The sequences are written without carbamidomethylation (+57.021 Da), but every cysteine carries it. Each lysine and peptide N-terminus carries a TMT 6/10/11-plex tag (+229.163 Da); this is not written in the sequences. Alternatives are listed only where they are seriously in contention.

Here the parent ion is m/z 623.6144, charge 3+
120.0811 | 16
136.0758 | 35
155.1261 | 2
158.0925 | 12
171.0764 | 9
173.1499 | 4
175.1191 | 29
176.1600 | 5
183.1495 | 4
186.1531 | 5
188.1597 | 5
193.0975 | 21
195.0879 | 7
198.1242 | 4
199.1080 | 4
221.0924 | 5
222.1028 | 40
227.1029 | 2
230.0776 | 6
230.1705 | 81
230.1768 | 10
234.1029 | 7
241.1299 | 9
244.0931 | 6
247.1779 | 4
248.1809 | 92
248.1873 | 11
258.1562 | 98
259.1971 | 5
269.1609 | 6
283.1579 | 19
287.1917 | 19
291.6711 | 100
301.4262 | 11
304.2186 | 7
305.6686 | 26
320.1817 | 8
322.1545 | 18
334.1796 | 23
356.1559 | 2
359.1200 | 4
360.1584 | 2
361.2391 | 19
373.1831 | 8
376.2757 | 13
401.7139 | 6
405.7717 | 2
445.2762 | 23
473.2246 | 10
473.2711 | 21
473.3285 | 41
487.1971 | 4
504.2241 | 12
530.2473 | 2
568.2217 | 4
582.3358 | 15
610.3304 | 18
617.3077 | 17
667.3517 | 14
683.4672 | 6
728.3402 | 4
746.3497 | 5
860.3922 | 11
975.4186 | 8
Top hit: GWHGYDNELMDM[+15.9949]R (95%)
Share of listed intensity explained: 50%
Bond coverage: 9 of 12
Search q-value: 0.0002
Precursor neutral mass: 1867.821 Da
Peaks accounted for:
120.0811 | 16 unassigned
136.0758 | 35 imm(Y)
155.1261 | 2 unassigned
158.0925 | 12 y1-NH3
171.0764 | 9 unassigned
173.1499 | 4 unassigned
175.1191 | 29 y1
176.1600 | 5 unassigned
183.1495 | 4 unassigned
186.1531 | 5 unassigned
188.1597 | 5 unassigned
193.0975 | 21 unassigned
195.0879 | 7 unassigned
198.1242 | 4 unassigned
199.1080 | 4 unassigned
221.0924 | 5 unassigned
222.1028 | 40 unassigned
227.1029 | 2 unassigned
230.0776 | 6 unassigned
230.1705 | 81 intact tag
230.1768 | 10 unassigned
234.1029 | 7 unassigned
241.1299 | 9 unassigned
244.0931 | 6 unassigned
247.1779 | 4 unassigned
248.1809 | 92 unassigned
248.1873 | 11 unassigned
258.1562 | 98 y2-CH4SO
259.1971 | 5 a1
269.1609 | 6 unassigned
283.1579 | 19 unassigned
287.1917 | 19 b1
291.6711 | 100 unassigned
301.4262 | 11 unassigned
304.2186 | 7 unassigned
305.6686 | 26 b3++
320.1817 | 8 unassigned
322.1545 | 18 y2
334.1796 | 23 b4++
356.1559 | 2 unassigned
359.1200 | 4 DNE internal
360.1584 | 2 LMD internal
361.2391 | 19 unassigned
373.1831 | 8 y3-CH4SO
376.2757 | 13 unassigned
401.7139 | 6 unassigned
405.7717 | 2 unassigned
445.2762 | 23 a2
473.2246 | 10 b6++
473.2711 | 21 b2
473.3285 | 41 unassigned
487.1971 | 4 unassigned
504.2241 | 12 y4-CH4SO
530.2473 | 2 b7++
568.2217 | 4 y4
582.3358 | 15 a3
610.3304 | 18 b3
617.3077 | 17 y5-CH4SO
667.3517 | 14 b4
683.4672 | 6 unassigned
728.3402 | 4 unassigned
746.3497 | 5 y6-CH4SO
860.3922 | 11 y7-CH4SO
975.4186 | 8 y8-CH4SO

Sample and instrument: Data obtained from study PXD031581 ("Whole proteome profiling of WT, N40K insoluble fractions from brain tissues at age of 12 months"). The analysed material came from Mus musculus. The sample: run type: fraction series; material: hippocampus; time: 12 months of age; extract: RIPA-insoluble fraction (8 M urea, 2% SDS); tmt mix: wild type and N40K transgenic; fraction: 36. Protease used: trypsin. Fragmentation by HCD; spectra measured on Q Exactive HF.